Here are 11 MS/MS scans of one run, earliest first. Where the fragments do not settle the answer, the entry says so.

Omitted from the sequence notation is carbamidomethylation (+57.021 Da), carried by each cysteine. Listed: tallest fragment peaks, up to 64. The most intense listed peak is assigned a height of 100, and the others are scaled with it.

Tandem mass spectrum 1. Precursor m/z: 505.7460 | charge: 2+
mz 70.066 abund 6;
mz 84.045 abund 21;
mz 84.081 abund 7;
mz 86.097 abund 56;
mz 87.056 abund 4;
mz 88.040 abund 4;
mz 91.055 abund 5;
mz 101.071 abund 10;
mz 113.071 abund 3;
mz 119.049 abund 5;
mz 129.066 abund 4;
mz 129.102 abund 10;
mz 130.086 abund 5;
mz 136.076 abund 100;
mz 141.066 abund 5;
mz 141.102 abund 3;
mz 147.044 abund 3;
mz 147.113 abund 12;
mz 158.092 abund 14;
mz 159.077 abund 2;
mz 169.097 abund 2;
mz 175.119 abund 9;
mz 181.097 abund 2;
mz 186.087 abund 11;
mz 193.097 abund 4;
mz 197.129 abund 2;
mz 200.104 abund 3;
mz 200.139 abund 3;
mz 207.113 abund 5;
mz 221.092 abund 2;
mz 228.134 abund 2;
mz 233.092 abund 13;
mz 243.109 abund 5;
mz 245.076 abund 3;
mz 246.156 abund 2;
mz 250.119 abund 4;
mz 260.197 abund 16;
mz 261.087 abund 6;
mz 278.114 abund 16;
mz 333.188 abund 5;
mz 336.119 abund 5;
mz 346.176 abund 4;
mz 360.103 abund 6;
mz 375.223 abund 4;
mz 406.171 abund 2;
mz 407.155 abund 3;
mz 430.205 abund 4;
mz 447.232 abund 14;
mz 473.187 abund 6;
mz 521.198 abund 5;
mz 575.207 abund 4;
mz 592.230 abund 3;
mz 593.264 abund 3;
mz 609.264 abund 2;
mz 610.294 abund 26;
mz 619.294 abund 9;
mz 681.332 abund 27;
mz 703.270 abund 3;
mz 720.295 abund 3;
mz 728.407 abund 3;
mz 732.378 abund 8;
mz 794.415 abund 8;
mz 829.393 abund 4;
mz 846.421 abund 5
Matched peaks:
m/z 147.113: y1 +K
m/z 260.197: y2 +I
m/z 375.223: y3 +D
m/z 619.294: y5 +DE
m/z 732.378: y6 +I
m/z 846.421: y7 +N
m/z 278.114: b2 +YN
m/z 129.102: y1-H2O
m/z 130.086: y1-NH3
m/z 829.393: y7-NH3
m/z 261.087: b2-NH3
m/z 250.119: a2
m/z 200.139: internal-NI-CO
m/z 228.134: internal-NI
m/z 245.076: internal-DE
m/z 360.103: internal-DED
m/z 473.187: internal-IDED
m/z 84.045: immonium E-H2O
m/z 84.081: immonium K-NH3
m/z 86.097: immonium L/I
m/z 87.056: immonium N
m/z 88.040: immonium D
m/z 136.076: immonium Y
Best hit: YNIDEDIK via the M+1 peak (confidence 99%)
Molecular formula: C44H68N10O17; Share of listed intensity explained: 56%; Taxon: Segatella baroniae; Precursor neutral mass: 1009.477 Da (M+1 peak)

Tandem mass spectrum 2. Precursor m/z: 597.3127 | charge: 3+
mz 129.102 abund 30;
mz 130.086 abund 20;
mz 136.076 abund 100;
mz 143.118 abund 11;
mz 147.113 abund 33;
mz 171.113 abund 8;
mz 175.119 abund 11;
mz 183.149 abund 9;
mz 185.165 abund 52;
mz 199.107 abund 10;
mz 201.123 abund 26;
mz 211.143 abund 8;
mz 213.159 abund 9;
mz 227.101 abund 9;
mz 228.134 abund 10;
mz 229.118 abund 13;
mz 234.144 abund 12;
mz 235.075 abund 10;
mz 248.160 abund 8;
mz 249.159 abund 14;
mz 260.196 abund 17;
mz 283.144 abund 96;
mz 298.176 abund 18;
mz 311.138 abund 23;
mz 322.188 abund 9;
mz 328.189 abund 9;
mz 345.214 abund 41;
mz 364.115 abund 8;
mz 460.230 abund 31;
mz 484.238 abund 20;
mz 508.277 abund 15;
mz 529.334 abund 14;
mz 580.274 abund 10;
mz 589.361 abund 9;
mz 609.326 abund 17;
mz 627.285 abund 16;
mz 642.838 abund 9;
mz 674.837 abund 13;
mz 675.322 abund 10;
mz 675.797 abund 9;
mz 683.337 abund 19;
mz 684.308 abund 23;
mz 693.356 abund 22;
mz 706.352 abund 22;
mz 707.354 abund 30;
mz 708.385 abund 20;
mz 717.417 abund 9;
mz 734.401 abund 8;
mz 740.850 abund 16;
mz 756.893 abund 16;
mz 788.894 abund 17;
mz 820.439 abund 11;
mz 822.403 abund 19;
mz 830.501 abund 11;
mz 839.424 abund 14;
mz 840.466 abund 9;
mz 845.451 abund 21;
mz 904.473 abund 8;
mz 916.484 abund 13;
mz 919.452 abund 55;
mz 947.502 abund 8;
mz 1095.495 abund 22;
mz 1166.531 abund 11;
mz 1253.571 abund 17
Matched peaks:
m/z 147.113: y1 +K
m/z 260.196: y2 +L
m/z 904.473: y7
m/z 674.837: y11++
m/z 788.894: y13++ +DL
m/z 213.159: b2 +VI
m/z 328.189: b3 +D
m/z 129.102: y1-H2O
m/z 130.086: y1-NH3
m/z 642.838: y11-CH4SO++
m/z 756.893: y13-CH4SO++
m/z 185.165: a2
Best hit: VIDLSQTQHM[+15.9949]NFVLK via the M+1 peak (confidence 85%)
Molecular formula: C79H129N21O24S; Share of listed intensity explained: 19%; Taxon: Segatella baroniae; Precursor neutral mass: 1788.916 Da (M+1 peak)

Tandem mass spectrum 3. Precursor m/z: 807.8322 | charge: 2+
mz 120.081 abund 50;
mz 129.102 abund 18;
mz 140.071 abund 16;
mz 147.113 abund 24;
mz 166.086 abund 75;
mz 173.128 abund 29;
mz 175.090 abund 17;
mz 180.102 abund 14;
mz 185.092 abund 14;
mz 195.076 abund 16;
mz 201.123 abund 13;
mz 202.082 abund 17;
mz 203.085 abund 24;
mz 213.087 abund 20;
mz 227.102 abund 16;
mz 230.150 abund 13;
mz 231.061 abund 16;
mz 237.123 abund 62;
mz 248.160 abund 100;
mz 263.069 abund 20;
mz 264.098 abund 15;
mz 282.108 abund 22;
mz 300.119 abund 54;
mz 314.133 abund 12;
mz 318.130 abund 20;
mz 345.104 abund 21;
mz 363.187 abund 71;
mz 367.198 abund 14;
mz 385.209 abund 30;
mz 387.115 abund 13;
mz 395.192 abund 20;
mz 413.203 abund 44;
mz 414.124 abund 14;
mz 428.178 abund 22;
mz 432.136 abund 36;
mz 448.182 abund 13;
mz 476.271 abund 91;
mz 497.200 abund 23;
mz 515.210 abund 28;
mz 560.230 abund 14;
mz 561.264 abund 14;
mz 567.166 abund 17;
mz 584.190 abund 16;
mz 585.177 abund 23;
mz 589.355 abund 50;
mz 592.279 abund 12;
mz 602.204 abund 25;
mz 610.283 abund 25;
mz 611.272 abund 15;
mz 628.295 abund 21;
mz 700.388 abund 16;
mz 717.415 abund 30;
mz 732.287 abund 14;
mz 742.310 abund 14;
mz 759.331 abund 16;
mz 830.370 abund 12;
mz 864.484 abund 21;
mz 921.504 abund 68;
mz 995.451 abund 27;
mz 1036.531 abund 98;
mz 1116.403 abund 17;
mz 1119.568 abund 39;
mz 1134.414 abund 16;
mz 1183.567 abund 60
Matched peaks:
m/z 166.086: y1 +F
m/z 237.123: y2 +A
m/z 995.451: y9
m/z 231.061: b2 +DD
m/z 345.104: b3 +N
m/z 432.136: b4 +S
m/z 1134.414: b11
m/z 414.124: b4-H2O
m/z 602.204: b6-H2O
m/z 1116.403: b11-H2O
m/z 120.081: immonium F
Best hit: DDNSSTPESNSLMAF (confidence 99%)
Molecular formula: C65H99N17O29S; Share of listed intensity explained: 20%; Taxon: Segatella baroniae; Precursor neutral mass: 1613.650 Da

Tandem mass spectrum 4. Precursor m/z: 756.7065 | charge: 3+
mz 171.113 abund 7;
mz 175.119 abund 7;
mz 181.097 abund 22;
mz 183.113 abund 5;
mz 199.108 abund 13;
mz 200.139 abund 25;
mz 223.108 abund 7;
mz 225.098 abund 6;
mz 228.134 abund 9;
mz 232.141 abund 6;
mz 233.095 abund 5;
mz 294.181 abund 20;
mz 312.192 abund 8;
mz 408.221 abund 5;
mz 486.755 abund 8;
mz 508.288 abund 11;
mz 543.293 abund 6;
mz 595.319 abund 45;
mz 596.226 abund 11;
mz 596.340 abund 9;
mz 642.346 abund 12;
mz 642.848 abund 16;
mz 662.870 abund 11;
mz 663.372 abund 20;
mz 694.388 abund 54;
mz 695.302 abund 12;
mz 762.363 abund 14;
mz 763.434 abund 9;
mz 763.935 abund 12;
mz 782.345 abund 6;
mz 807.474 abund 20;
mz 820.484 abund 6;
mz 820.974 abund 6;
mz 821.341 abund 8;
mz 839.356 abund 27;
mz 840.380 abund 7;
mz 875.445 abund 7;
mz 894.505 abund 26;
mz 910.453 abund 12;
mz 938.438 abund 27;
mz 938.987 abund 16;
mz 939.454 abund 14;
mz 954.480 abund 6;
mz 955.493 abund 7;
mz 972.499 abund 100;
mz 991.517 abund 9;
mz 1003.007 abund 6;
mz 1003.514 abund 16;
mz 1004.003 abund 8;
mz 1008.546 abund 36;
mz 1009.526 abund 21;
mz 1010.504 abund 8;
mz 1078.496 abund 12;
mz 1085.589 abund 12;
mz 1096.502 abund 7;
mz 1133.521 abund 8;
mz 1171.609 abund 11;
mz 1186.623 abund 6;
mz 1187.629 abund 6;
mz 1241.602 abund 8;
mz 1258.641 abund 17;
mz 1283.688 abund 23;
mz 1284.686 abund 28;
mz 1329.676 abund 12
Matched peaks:
m/z 175.119: y1 +R
m/z 232.141: y2 +G
m/z 508.288: y4 +YL
m/z 595.319: y5 +S
m/z 694.388: y6 +V
m/z 807.474: y7 +L
m/z 894.505: y8 +S
m/z 1008.546: y9 +N
m/z 1171.609: y10 +Y
m/z 1258.641: y11 +S
m/z 1329.676: y12 +A
m/z 225.098: b2 +SH
m/z 782.345: b7
m/z 839.356: b8 +G
m/z 938.438: b9 +V
m/z 1096.502: b11 +AS
m/z 991.517: y9-NH3
m/z 955.493: y18-H2O++
m/z 1078.496: b11-H2O
m/z 228.134: internal-GVA
Best hit: SHDQQVSGVASYNSLVSYLGR via the M+1 peak (confidence 99%)
Molecular formula: C97H151N29O34; Share of listed intensity explained: 38%; Taxon: Segatella baroniae; Precursor neutral mass: 2267.098 Da (M+1 peak)

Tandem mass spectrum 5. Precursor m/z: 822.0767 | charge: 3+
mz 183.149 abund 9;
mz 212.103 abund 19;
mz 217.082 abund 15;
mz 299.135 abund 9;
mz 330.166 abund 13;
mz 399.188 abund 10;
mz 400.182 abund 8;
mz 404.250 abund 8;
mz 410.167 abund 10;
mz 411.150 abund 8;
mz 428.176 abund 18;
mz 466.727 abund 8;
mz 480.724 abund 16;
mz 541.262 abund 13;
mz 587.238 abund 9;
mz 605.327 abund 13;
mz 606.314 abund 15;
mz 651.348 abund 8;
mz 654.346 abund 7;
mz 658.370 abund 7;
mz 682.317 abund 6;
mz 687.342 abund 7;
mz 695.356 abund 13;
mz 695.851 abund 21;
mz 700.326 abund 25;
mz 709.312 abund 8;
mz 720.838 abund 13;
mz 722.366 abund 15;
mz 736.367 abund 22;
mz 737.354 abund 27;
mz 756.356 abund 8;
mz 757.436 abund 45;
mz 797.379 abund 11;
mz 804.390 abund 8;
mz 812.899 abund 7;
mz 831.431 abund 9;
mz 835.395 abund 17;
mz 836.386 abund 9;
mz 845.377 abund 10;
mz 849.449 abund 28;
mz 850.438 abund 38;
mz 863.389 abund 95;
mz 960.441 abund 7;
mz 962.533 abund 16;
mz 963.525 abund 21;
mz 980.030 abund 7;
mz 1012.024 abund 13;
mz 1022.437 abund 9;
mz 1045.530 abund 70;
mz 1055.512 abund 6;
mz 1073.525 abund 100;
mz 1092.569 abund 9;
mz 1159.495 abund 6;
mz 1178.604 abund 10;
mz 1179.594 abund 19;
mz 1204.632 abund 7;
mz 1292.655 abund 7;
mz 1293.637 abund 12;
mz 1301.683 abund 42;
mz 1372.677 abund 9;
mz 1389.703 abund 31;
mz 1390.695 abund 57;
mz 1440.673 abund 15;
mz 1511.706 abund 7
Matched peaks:
m/z 404.250: y4
m/z 606.314: y6 +SN[+0.9840]
m/z 737.354: y7 +M
m/z 850.438: y8 +I
m/z 963.525: y9 +I
m/z 1092.569: y10 +E
m/z 1179.594: y11 +S
m/z 1293.637: y12 +N
m/z 1390.695: y13 +P
m/z 695.851: y13++
m/z 587.238: b5
m/z 700.326: b6 +L
m/z 863.389: b7 +Y
m/z 960.441: b8 +P
m/z 480.724: b8++
m/z 1073.525: b9 +I
m/z 1372.677: y13-H2O
m/z 687.342: y13-NH3++
m/z 682.317: b6-H2O
m/z 845.377: b7-H2O
m/z 1055.512: b9-H2O
m/z 835.395: a7
m/z 1045.530: a9
m/z 212.103: internal-PN
m/z 217.082: internal-SE
m/z 299.135: internal-PNS
m/z 330.166: internal-SEI
m/z 428.176: internal-PNSE
m/z 541.262: internal-PNSEI
m/z 654.346: internal-PNSEII
Best hit: EGRDELYPIPNSEIIMSN[+0.9840]GSLK via the M+1 peak (confidence 35%) or EGRDELYPIPNSEIIMSNGSLK via the M+2 peak (confidence 30%) or EGRDELYPIPN[+0.9840]SEIIMSNGSLK via the M+1 peak (confidence 25%)
The 1 Da shift has two readings: isotope or deamidation.
Taxon: Segatella baroniae; Precursor neutral mass: 2463.208 Da (M+1 peak)

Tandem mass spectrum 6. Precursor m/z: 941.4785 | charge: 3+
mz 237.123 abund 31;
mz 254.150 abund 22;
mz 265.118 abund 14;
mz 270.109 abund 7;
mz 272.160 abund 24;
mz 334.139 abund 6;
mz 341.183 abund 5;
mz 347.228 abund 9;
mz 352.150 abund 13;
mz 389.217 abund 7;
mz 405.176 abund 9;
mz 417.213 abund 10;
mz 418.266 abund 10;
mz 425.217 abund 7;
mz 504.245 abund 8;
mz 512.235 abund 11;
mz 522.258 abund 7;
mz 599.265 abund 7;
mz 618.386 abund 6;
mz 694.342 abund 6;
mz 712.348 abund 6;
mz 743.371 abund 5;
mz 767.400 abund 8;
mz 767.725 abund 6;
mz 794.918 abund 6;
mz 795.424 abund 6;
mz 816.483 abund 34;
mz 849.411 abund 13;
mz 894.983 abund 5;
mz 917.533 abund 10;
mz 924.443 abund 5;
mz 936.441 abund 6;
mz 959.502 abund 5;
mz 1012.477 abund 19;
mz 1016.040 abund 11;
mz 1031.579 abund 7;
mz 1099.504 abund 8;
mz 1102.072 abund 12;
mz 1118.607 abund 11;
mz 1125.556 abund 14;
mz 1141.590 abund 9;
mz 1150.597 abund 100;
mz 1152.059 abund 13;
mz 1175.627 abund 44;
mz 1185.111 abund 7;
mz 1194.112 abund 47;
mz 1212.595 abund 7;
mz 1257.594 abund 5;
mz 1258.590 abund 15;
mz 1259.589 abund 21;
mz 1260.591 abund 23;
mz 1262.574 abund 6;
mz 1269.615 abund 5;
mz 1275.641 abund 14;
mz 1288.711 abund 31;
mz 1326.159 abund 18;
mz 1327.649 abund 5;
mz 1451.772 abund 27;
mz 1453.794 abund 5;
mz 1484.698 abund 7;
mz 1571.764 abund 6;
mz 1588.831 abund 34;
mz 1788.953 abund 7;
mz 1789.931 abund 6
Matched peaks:
m/z 347.228: y3 +SIK
m/z 418.266: y4 +A
m/z 618.386: y6 +SL
m/z 816.483: y8 +PT
m/z 917.533: y9 +T
m/z 1031.579: y10 +N
m/z 1118.607: y11 +S
m/z 1175.627: y12 +G
m/z 1288.711: y13 +L
m/z 1451.772: y14 +Y
m/z 1588.831: y15 +H
m/z 794.918: y15++
m/z 1788.953: y17 +SI
m/z 894.983: y17++
m/z 959.502: y18++ +E
m/z 1016.040: y19++ +L
m/z 1102.072: y21++ +GD
m/z 1150.597: y22++ +P
m/z 1194.112: y23++ +S
m/z 1275.641: y24++ +Y
m/z 1326.159: y25++ +T
m/z 272.160: b3 +AVT
m/z 522.258: b5 +YS
m/z 1141.590: y22-H2O++
m/z 1185.111: y23-H2O++
m/z 254.150: b3-H2O
m/z 417.213: b4-H2O
m/z 504.245: b5-H2O
m/z 237.123: internal-TY-CO
m/z 265.118: internal-TY
m/z 270.109: internal-PGD
m/z 334.139: internal-TYS-H2O
m/z 352.150: internal-TYS
m/z 405.176: internal-YSPG
m/z 512.235: internal-PGDLE
m/z 599.265: internal-PGDLES
m/z 795.424: y15++ 13C
Best hit: AVTYSPGDLESIHYLGSNTPTSLASIK via the M+1 peak (confidence 99%)
Molecular formula: C125H197N31O43; Share of listed intensity explained: 73%; Taxon: Segatella baroniae; Precursor neutral mass: 2821.414 Da (M+1 peak)

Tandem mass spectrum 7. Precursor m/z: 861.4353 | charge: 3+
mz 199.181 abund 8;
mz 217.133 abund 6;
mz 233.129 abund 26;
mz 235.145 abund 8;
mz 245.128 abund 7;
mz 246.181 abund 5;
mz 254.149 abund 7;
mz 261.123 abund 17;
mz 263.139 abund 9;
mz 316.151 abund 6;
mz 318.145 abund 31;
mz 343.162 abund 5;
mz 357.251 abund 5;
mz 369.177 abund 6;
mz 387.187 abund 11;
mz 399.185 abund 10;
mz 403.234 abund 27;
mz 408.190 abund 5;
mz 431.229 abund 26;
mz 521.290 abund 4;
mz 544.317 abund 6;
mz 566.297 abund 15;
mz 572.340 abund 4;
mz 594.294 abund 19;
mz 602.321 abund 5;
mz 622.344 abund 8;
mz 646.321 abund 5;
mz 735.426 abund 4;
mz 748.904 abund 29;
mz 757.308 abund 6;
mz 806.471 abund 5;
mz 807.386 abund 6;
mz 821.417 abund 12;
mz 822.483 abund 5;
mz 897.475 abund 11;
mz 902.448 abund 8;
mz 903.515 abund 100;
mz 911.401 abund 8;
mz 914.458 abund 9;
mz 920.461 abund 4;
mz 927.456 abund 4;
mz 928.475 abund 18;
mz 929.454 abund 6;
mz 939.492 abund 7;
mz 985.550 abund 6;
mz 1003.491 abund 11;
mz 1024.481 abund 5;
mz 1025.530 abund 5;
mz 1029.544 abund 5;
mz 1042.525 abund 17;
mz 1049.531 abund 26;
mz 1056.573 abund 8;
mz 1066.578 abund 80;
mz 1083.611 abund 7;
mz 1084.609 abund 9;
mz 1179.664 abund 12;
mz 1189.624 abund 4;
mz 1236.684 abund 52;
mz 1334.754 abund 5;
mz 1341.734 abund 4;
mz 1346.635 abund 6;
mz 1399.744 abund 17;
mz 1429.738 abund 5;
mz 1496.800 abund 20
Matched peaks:
m/z 357.251: y3 +PIK
m/z 572.340: y6 +GSA
m/z 822.483: y8 +HI
m/z 985.550: y9 +Y
m/z 1084.609: y10 +V
m/z 1429.738: y13 +DET
m/z 403.234: y8-NH3++
Best hit: FGANLNAYTSIDETVYHIGSAPIK via the M+1 peak (confidence 80%)
Precursor neutral mass: 2581.284 Da (M+1 peak)

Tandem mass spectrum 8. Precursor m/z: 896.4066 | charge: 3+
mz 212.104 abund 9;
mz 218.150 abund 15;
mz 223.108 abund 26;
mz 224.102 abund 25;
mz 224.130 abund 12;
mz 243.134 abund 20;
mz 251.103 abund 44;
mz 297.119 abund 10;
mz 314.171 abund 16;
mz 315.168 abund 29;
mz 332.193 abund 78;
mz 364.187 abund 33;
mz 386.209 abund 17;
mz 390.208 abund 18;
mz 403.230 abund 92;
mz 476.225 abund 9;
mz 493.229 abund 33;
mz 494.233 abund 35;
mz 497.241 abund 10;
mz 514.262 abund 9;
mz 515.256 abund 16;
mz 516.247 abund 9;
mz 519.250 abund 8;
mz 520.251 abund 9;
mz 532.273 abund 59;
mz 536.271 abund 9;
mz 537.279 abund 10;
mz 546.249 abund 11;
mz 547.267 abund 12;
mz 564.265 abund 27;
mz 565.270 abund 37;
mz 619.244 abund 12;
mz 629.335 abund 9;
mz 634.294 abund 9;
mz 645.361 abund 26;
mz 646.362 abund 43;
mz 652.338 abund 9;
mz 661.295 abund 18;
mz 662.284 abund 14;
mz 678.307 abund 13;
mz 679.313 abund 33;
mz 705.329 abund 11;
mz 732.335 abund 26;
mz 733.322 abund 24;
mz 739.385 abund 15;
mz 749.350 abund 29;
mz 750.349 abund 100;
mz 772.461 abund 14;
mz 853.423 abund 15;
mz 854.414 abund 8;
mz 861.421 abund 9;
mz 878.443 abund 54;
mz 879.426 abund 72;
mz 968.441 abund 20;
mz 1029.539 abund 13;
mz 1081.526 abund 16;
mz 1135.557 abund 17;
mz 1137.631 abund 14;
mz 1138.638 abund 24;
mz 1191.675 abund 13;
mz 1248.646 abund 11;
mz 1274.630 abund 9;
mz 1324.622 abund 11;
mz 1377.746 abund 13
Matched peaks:
m/z 390.208: y3 +SQR
m/z 652.338: y5 +YV
m/z 739.385: y6 +S
m/z 853.423: y7 +N
m/z 968.441: y8 +D
m/z 1081.526: y9 +L
m/z 1324.622: y11 +NE
Best hit: NSVGSGAYDYSFLNELDNSYVSQR via the M+2 peak (confidence 85%)
Molecular formula: C116H169N31O43; Share of listed intensity explained: 7%; Taxon: Segatella baroniae; Precursor neutral mass: 2686.198 Da (M+2 peak)

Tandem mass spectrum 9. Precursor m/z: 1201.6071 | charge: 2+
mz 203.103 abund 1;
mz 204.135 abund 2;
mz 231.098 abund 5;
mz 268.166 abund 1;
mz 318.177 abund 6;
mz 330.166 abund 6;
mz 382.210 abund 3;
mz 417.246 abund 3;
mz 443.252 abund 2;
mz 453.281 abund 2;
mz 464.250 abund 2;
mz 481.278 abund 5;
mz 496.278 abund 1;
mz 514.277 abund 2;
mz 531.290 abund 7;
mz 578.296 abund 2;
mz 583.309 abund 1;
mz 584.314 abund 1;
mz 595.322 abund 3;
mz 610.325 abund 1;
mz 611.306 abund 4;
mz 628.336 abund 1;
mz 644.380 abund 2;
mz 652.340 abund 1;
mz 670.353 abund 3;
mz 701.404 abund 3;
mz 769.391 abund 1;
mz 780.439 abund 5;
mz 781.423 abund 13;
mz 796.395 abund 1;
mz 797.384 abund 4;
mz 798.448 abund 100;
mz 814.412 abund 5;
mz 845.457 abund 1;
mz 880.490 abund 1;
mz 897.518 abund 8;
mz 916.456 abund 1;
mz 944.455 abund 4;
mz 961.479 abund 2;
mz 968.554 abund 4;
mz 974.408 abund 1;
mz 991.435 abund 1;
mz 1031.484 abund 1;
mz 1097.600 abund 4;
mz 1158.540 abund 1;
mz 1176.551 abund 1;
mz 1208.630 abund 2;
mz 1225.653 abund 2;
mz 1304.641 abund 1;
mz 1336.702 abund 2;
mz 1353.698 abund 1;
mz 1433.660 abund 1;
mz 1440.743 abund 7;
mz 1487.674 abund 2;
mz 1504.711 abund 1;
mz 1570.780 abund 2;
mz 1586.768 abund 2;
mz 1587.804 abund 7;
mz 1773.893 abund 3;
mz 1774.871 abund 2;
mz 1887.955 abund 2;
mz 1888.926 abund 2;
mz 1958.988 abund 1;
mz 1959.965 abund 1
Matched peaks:
m/z 204.135: y2 +GK
m/z 318.177: y3 +N
m/z 417.246: y4 +V
m/z 531.290: y5 +N
m/z 644.380: y6 +L
m/z 701.404: y7 +G
m/z 798.448: y8 +P
m/z 897.518: y9 +V
m/z 968.554: y10 +A
m/z 1097.600: y11 +E
m/z 1225.653: y12 +Q
m/z 1353.698: y13 +Q
m/z 1440.743: y14 +S
m/z 1587.804: y15 +F
m/z 1773.893: y16 +W
m/z 1887.955: y17 +N
m/z 1958.988: y18 +A
m/z 231.098: b2 +TE
m/z 330.166: b3 +V
m/z 443.252: b4 +L
m/z 628.336: b6 +AN
m/z 814.412: b7 +W
m/z 961.479: b8 +F
m/z 1304.641: b11 +SQQ
m/z 1433.660: b12 +E
m/z 1504.711: b13 +A
m/z 781.423: y8-NH3
m/z 880.490: y9-NH3
m/z 1208.630: y12-NH3
m/z 1336.702: y13-NH3
m/z 1570.780: y15-NH3
m/z 496.278: b5-H2O
m/z 610.325: b6-H2O
m/z 611.306: b6-NH3
m/z 796.395: b7-H2O
m/z 797.384: b7-NH3
m/z 1031.484: b9-NH3
m/z 1487.674: b13-NH3
m/z 1586.768: b14-NH3
m/z 203.103: a2
m/z 268.166: internal-AVP
m/z 382.210: internal-PGLN
m/z 481.278: internal-PGLNV
m/z 595.322: internal-PGLNVN
Best hit: TEVLANWFSQQEAVPGLNVNGK via the M+1 peak (confidence 99%)
Molecular formula: C107H165N29O34; Share of listed intensity explained: 87%; Taxon: Segatella baroniae; Precursor neutral mass: 2401.200 Da (M+1 peak)

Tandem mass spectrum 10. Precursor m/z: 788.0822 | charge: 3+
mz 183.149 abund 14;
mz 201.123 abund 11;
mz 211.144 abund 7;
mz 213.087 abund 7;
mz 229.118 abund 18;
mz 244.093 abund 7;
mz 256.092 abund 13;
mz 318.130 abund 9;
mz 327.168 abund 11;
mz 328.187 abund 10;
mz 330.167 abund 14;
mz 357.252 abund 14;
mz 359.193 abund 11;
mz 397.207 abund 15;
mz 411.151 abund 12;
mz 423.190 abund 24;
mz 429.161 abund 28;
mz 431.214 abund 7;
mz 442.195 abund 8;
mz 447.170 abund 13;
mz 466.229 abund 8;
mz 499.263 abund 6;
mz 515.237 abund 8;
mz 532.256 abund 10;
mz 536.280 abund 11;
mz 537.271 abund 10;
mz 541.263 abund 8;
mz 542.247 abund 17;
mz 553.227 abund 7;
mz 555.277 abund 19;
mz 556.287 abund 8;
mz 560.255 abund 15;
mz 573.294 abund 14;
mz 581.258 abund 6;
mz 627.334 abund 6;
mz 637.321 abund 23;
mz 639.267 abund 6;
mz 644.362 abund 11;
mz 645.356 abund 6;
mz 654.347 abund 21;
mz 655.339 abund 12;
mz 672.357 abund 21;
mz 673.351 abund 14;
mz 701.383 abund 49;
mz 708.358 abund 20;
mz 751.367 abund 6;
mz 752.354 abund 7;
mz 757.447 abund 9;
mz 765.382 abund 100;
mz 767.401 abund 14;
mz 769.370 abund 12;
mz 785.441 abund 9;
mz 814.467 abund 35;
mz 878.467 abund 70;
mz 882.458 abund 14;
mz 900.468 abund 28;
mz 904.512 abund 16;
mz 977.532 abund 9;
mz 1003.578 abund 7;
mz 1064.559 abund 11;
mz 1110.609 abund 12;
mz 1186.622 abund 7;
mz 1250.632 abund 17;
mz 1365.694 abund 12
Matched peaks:
m/z 423.190: y3 +M[+15.9949]EK
m/z 536.280: y4 +I
m/z 637.321: y5 +T
m/z 708.358: y6 +A
m/z 765.382: y7 +G
m/z 878.467: y8 +I
m/z 977.532: y9 +V
m/z 1064.559: y10 +S
m/z 1250.632: y12 +GE
m/z 229.118: b2 +ID
m/z 328.187: b3 +V
m/z 573.294: b6 +SGT
m/z 672.357: b7 +V
m/z 785.441: b8 +L
m/z 900.468: b9 +D
m/z 1110.609: b11 +PI
m/z 359.193: y3-CH4SO
m/z 701.383: y7-CH4SO
m/z 814.467: y8-CH4SO
m/z 673.351: y13-H2O++
m/z 397.207: b4-H2O
m/z 555.277: b6-H2O
m/z 654.347: b7-H2O
m/z 882.458: b9-H2O
m/z 1365.694: b14-H2O
m/z 201.123: a2
m/z 644.362: a7
m/z 757.447: a8
m/z 183.149: internal-PI-CO
m/z 211.144: internal-PI
m/z 213.087: internal-DP
Best hit: IDVSGTVLDPIGESVIGATIM[+15.9949]EK via the M+2 peak (confidence 99%)
Molecular formula: C102H174N24O37S; Share of listed intensity explained: 65%; Taxon: Segatella baroniae; Precursor neutral mass: 2361.225 Da (M+2 peak)

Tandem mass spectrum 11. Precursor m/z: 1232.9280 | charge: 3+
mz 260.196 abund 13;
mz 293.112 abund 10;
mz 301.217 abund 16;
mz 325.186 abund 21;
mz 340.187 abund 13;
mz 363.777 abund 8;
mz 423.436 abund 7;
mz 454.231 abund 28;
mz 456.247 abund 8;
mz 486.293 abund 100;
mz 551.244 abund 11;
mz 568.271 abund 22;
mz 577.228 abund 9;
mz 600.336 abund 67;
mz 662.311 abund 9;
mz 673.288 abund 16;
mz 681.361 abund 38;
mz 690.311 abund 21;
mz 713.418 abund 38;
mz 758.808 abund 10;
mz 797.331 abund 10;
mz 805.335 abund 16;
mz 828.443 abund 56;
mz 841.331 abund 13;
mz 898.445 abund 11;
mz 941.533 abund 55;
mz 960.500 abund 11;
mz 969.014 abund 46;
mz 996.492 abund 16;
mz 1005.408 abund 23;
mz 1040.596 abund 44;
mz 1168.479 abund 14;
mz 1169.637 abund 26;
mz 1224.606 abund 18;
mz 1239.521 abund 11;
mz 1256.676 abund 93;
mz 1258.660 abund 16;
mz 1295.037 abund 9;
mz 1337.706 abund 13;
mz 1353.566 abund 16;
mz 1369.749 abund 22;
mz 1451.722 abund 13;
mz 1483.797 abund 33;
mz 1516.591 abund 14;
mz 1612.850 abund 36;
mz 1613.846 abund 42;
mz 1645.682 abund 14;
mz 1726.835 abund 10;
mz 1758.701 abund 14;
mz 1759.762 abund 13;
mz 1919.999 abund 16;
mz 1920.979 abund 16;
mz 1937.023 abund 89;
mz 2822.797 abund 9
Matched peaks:
m/z 260.196: y2 +LK
m/z 486.293: y4 +PE
m/z 600.336: y5 +N
m/z 713.418: y6 +L
m/z 828.443: y7 +D
m/z 941.533: y8 +L
m/z 1040.596: y9 +V
m/z 1169.637: y10 +E
m/z 1256.676: y11 +S
m/z 1369.749: y12 +L
m/z 1483.797: y13 +N
m/z 1612.850: y14 +E
m/z 1937.023: y17 +PNI
m/z 969.014: y17++
m/z 577.228: b5
m/z 690.311: b6 +I
m/z 805.335: b7 +D
m/z 1005.408: b9 +AE
m/z 1168.479: b10 +Y
m/z 1239.521: b11 +A
m/z 1353.566: b12 +N
m/z 1645.682: b14 +YE
m/z 1919.999: y17-NH3
m/z 960.500: y17-NH3++
m/z 673.288: b6-NH3
m/z 662.311: a6
m/z 293.112: internal-EY
m/z 325.186: internal-IPN
m/z 340.187: internal-EIP
m/z 454.231: internal-EIPN
m/z 456.247: internal-LDLN
m/z 568.271: internal-PNIEN
m/z 681.361: internal-PNIENL
m/z 1613.846: y14 13C
Best hit: FADENIDAEYANYEIPNIENLSEVLDLNPELK via the M+2 peak (confidence 99%)
Molecular formula: C164H248N38O59; Share of listed intensity explained: 81%; Taxon: Segatella baroniae; Precursor neutral mass: 3695.762 Da (M+2 peak)

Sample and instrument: The sample material stems from Segatella baroniae B14. Sample details: strain: B14; material: cells; medium: M2-B. The enzyme used for digestion was trypsin. Instrument: Q Exactive HF, HCD.